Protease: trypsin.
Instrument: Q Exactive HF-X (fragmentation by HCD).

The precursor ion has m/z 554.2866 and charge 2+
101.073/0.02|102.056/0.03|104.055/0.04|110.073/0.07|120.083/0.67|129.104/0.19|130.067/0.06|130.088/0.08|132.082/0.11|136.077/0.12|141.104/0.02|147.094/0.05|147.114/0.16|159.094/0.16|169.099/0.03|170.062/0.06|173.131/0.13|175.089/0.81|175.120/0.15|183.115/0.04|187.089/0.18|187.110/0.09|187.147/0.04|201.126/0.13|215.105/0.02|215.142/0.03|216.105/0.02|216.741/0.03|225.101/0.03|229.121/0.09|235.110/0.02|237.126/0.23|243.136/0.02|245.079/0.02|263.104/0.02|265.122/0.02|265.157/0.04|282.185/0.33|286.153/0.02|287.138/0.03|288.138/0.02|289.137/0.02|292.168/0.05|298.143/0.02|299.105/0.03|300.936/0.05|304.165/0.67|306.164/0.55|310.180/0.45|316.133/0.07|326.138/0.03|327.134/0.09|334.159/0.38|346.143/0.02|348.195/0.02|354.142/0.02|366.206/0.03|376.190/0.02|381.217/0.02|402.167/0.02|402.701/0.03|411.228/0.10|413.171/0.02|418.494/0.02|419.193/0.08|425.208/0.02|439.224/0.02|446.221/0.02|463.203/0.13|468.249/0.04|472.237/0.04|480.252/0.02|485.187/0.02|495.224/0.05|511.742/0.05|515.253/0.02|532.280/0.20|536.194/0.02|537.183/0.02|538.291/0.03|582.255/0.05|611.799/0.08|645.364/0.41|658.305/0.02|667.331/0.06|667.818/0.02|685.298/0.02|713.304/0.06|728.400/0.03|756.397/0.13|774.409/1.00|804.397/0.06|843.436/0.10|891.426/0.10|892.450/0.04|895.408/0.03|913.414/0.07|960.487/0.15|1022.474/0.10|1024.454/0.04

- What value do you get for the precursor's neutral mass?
  Computed: 1106.559 Da. Method: (m/z − 1.00728) × 2.

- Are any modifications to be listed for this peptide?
  The answer is no.

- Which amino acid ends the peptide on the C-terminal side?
  Arginine, R.

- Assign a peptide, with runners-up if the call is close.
  FWEILDER [near certain, 99%]

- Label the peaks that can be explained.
  imm(E)	102.056
imm(F)	120.083
imm(W)	159.094
y1+	175.120
internal LD-CO	201.126
internal EI-CO	215.142
internal LD	229.121
internal EI	243.136
internal DE	245.079
y2-H2O+	286.153
y2-NH3+	287.138
internal WE-CO	288.138
y2+	304.165
a2+	306.164
internal WE	316.133
b2+	334.159
y3-NH3+	402.167
y3+	419.193
b3+	463.203
y7-NH3++	472.237
y4-NH3+	515.253
y4+	532.280
y5+	645.364
y6-H2O+	756.397
y6+	774.409
b6+	804.397
y7+	960.487